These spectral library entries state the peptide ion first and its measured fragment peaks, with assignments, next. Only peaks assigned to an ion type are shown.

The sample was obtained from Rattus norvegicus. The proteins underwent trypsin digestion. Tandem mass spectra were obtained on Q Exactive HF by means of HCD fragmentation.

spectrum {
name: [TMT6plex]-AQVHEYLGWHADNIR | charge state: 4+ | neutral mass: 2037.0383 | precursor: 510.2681
mass/charge|abundance|assignment
102.055|2.4|E immonium
110.072|100.0|H immonium
112.087|3.0|R-NH3 immonium
136.076|13.4|Y immonium
158.093|6.3|y1-NH3
159.092|16.8|W immonium
175.119|31.5|y1
230.170|15.4|tag ion
265.118|4.2|EY-CO internal
267.109|4.0|HE internal
271.176|4.1|y2-NH3
288.202|2.4|y2
293.113|3.3|EY internal
301.207|6.0|b1
333.201|20.2|b4++
363.189|16.2|y6++
397.722|30.6|b5++
402.246|15.7|y3
429.267|29.4|b2
479.254|12.3|b6++
484.739|3.5|y8++
500.339|11.8|a3
517.274|14.7|y4
528.334|27.6|b3
535.795|4.3|b7++
541.280|4.3|y9++
564.306|9.3|b8++
588.311|46.8|y5
622.815|2.5|y10++
665.396|2.6|b4
725.369|14.3|y6
911.442|2.4|y7
968.474|7.4|y8
1081.550|2.7|y9
}
Match probability: 99%